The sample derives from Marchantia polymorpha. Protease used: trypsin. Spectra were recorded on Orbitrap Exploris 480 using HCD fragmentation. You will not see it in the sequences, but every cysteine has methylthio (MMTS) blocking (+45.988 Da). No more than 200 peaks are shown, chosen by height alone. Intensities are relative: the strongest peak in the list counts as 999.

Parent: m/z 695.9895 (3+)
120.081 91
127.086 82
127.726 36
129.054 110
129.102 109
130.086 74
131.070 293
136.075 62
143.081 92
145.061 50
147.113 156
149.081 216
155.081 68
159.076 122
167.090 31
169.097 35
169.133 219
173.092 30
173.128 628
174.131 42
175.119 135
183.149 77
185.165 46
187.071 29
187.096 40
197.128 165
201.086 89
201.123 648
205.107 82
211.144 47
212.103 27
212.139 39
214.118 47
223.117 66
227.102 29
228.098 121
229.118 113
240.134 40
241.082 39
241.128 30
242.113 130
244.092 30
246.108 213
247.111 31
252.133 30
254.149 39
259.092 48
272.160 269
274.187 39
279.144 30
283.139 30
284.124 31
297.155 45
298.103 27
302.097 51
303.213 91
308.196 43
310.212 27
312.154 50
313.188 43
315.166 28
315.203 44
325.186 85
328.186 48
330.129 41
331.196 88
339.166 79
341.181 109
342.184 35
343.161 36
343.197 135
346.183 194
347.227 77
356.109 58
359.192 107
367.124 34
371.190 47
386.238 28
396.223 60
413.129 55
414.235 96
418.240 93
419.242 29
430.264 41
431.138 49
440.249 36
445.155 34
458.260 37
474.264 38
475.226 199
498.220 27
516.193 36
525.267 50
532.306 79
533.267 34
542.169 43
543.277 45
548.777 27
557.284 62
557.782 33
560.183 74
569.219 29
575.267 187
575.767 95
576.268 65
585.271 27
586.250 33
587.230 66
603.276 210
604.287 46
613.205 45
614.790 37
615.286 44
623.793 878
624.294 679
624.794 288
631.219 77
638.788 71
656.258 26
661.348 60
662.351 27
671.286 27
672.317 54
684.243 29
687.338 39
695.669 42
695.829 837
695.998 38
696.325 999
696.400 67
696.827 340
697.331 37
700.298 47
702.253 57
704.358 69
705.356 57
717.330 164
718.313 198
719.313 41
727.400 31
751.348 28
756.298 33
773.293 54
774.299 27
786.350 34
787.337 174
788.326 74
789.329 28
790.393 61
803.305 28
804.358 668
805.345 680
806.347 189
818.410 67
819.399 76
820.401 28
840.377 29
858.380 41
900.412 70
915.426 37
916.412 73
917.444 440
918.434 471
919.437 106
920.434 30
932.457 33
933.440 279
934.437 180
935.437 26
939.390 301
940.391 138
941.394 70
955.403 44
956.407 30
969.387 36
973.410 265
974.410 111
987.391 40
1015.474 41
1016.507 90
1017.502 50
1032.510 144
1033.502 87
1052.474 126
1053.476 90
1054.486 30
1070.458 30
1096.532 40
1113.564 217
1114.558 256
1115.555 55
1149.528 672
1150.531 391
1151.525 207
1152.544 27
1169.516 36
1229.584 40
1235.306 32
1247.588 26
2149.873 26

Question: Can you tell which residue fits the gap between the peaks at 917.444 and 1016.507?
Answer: The gap equals 99.063 and corresponds to valine (V), which has a residue mass of 99.068.

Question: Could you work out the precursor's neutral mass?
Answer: It is 2084.947 Da, since (m/z − 1.00728) × 3 gives that value.

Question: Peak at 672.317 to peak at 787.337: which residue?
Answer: The spacing comes out at 115.020. That corresponds to aspartate (D), residue mass 115.027.

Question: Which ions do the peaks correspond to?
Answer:
m/z 175.119: y1+ +R
m/z 346.183: y3+ +GN
m/z 475.226: y4+ +E
m/z 717.330: y6+ +NQ
m/z 804.358: y7+ +S
m/z 917.444: y8+ +I
m/z 1016.507: y9+ +V
m/z 1113.564: y10+ +P
m/z 557.284: y10++
m/z 201.123: b2+ +SL
m/z 272.160: b3+ +A
m/z 343.197: b4+ +A
m/z 414.235: b5+ +A
m/z 543.277: b6+ +E
m/z 672.317: b7+ +E
m/z 787.337: b8+ +D
m/z 858.380: b9+ +A
m/z 973.410: b10+ +D
m/z 1070.458: b11+ +P
m/z 585.271: y5-H2O+
m/z 586.250: y5-NH3+
m/z 700.298: y6-NH3+
m/z 786.350: y7-H2O+
m/z 900.412: y8-NH3+
m/z 1096.532: y10-NH3+
m/z 548.777: y10-NH3++
m/z 254.149: b3-H2O+
m/z 325.186: b4-H2O+
m/z 396.223: b5-H2O+
m/z 525.267: b6-H2O+
m/z 840.377: b9-H2O+
m/z 955.403: b10-H2O+
m/z 173.128: a2+
m/z 315.203: a4+
m/z 386.238: a5+
m/z 695.998: precursor+++
m/z 214.118: int AAA
m/z 284.124: int ADP
m/z 297.155: int ISN-H2O
m/z 302.097: int DAD
m/z 310.212: int PVI
m/z 312.154: int DPV
m/z 315.166: int ISN
m/z 330.129: int AEE
m/z 343.161: int AAAE
m/z 431.138: int EDAD
m/z 445.155: int AEED
m/z 174.131: a2+ isotope
m/z 557.782: y10++ isotope
m/z 956.407: b10-H2O+ isotope
m/z 974.410: b10+ isotope
m/z 1017.502: y9+ isotope
m/z 1114.558: y10+ isotope
m/z 1115.555: y10+ 2nd isotope

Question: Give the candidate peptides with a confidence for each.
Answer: {"SLAAAEEDADPVISNQEGNR": 0.99}
Probable co-eluting peptide: SGPPLCEEGQSIK, charge 2, m/z 695.82; its peaks: b2+ 145.061, y1+ 147.113, b3+ 242.113, b4+ 339.166, y3+ 347.227, y5+ 532.306, y6+ 661.348, y7+ 790.393, y8+ 939.390, y9+ 1052.474, y10+ 1149.528